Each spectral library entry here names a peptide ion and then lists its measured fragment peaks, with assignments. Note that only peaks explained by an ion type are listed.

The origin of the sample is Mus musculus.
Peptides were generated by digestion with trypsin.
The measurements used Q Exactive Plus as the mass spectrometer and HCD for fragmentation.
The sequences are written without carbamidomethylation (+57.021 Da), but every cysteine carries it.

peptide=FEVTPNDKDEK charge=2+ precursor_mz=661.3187
#1 m/z 102.055 I 7 Imm-E
#2 m/z 120.081 I 54 Imm-F
#3 m/z 129.102 I 42 y1-18
#4 m/z 130.086 I 13 y1-17
#5 m/z 147.112 I 22 y1
#6 m/z 173.129 I 7 int. VT-28
#7 m/z 199.107 I 20 int. TP
#8 m/z 201.122 I 16 int. VT
#9 m/z 249.123 I 62 a2
#10 m/z 258.144 I 13 y2-18
#11 m/z 276.155 I 15 y2
#12 m/z 277.118 I 100 b2
#13 m/z 327.129 I 4 int. PND
#14 m/z 376.188 I 17 b3
#15 m/z 423.203 I 16 y7(2+)
#16 m/z 455.224 I 10 int. PNDK
#17 m/z 519.276 I 8 y4
#18 m/z 570.253 I 12 int. PNDKD
#19 m/z 587.782 I 6 y10(2+)
#20 m/z 699.295 I 8 int. PNDKDE
#21 m/z 748.348 I 4 y6
#22 m/z 845.397 I 75 y7
#23 m/z 928.427 I 4 y8-18
#24 m/z 931.446 I 4 b8
#25 m/z 946.443 I 33 y8
#26 m/z 1028.468 I 7 b9-18
#27 m/z 1045.508 I 38 y9
ID confidence: near certain, 99%

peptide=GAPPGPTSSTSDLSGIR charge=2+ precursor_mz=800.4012
#1 m/z 155.080 I 2 int. PG
#2 m/z 175.119 I 4 y1
#3 m/z 226.118 I 2 b3
#4 m/z 252.134 I 3 int. PPG
#5 m/z 545.338 I 8 y5
#6 m/z 610.808 I 4 y12(2+)
#7 m/z 639.321 I 1 y13(2+)
#8 m/z 687.845 I 14 y14(2+)
#9 m/z 727.371 I 5 y15-18(2+)
#10 m/z 736.371 I 100 y15(2+)
#11 m/z 848.437 I 1 y8
#12 m/z 935.480 I 3 y9
#13 m/z 1022.503 I 4 y10
#14 m/z 1220.614 I 5 y12
#15 m/z 1277.635 I 5 y13
#16 m/z 1374.680 I 12 y14
ID confidence: near certain, 99%

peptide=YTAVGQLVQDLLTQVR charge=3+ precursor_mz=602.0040
#1 m/z 136.076 I 58 Imm-Y
#2 m/z 158.092 I 10 y1-17
#3 m/z 171.113 I 8 int. AV
#4 m/z 175.119 I 58 y1
#5 m/z 186.088 I 12 int. GQ
#6 m/z 201.123 I 51 int. DL-28
#7 m/z 229.117 I 26 int. DL
#8 m/z 244.091 I 16 int. QD
#9 m/z 247.108 I 13 b2-18
#10 m/z 257.162 I 8 y2-17
#11 m/z 274.186 I 15 y2
#12 m/z 299.171 I 12 int. GQL
#13 m/z 318.144 I 33 b3-18
#14 m/z 336.157 I 9 b3
#15 m/z 402.245 I 32 y3
#16 m/z 435.221 I 10 b4
#17 m/z 503.293 I 100 y4
#18 m/z 616.378 I 84 y5
#19 m/z 620.307 I 32 b6
#20 m/z 715.377 I 12 b7-18
#21 m/z 716.364 I 9 b7-17
#22 m/z 729.460 I 53 y6
#23 m/z 733.382 I 27 b7
#24 m/z 844.488 I 66 y7
#25 m/z 955.521 I 11 y8-17
#26 m/z 972.545 I 86 y8
#27 m/z 1071.620 I 10 y9
ID confidence: near certain, 99%